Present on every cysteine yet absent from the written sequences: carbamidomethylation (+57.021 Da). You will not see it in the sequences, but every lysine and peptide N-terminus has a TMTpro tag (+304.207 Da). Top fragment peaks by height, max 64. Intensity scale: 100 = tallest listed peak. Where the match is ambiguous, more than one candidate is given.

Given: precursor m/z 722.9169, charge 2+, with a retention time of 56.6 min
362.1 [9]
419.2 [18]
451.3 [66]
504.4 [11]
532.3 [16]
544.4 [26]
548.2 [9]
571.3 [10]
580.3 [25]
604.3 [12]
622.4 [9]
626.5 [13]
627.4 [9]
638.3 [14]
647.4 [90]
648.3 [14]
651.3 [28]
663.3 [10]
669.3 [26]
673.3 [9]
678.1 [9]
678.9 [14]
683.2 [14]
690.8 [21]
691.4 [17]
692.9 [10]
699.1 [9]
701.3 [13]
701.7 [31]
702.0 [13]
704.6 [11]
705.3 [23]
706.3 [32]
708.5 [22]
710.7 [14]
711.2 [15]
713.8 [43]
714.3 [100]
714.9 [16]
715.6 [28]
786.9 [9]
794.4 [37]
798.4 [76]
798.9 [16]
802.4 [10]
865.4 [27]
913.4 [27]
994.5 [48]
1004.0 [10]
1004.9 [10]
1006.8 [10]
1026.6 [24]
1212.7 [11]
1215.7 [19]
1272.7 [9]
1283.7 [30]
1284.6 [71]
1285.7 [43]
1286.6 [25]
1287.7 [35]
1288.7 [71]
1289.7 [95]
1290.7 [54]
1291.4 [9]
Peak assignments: precursor-H2O++ (714.3); y1 (451.3); b6 (994.5); b4 (794.4); y3 (651.3); b5 (865.4); y2 (580.3); b2 (548.2)
Rank 1: QDFVAEK (more likely than not, 70%); or QDVFAEK (less likely, 15%)
The order of two neighbouring residues is in doubt.
Measured neutral mass: 1443.819 Da

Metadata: The sample derives from Homo sapiens. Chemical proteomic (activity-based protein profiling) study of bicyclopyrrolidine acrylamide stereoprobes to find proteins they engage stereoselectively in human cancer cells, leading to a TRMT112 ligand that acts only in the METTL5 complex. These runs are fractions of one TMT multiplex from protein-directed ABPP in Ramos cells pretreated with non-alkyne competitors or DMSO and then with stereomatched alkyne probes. Sample details: strain: Ramos; material: cells; extract: streptavidin enrichment of probe-labelled proteins (protein-directed ABPP); method: TMT multiplex, MS3, Orbitrap; multiplexed conditions: DMSO or competitors FWG-1A, FWG-1B, FWG-2A, FWG-2B (50 µM, 3 h) followed by alkyne probes FWG-3A, FWG-3B, FWG-4A, FWG-4B (10 µM, 1 h); fraction: 07. The enzyme used for digestion was trypsin. Which fragmentation method? CID. Fragment tolerance: 0.5 m/z.